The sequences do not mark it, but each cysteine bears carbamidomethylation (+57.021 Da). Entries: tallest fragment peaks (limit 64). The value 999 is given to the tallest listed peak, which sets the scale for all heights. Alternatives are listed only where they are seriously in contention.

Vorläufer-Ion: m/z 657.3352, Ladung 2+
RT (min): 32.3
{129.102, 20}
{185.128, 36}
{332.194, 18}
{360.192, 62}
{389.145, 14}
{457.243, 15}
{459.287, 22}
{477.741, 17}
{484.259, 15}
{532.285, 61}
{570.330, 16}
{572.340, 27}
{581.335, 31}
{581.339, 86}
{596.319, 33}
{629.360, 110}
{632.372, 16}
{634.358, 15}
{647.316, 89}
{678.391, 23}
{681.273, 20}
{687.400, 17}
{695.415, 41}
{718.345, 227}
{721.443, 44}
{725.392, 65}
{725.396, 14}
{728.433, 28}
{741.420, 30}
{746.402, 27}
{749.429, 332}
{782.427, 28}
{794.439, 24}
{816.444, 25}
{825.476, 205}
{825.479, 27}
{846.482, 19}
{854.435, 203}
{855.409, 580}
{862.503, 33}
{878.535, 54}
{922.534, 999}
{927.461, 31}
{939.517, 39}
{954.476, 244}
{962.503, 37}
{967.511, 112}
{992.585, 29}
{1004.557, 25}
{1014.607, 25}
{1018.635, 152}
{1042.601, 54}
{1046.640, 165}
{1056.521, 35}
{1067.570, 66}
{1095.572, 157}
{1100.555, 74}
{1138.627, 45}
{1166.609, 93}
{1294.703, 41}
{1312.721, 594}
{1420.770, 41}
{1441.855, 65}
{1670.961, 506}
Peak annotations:
a3	332.194
b3	360.192
y9++	477.741
y5	532.285
b5	596.319
y6	647.316
y7	718.345
y8	855.409
y9	954.476
y10	1067.570
Suggested sequence: [Formyl]-AFIVHADNVGSR
Reliability: 0.80

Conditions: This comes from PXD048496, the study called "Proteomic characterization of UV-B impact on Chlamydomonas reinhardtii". Sample species: Chlamydomonas reinhardtii. The sample: material: cells, membrane-enriched pellet; treatment: UV-B; time: 16 h; medium: High Salt Medium. Proteolysis was carried out with trypsin. Instrument | Q Exactive HF.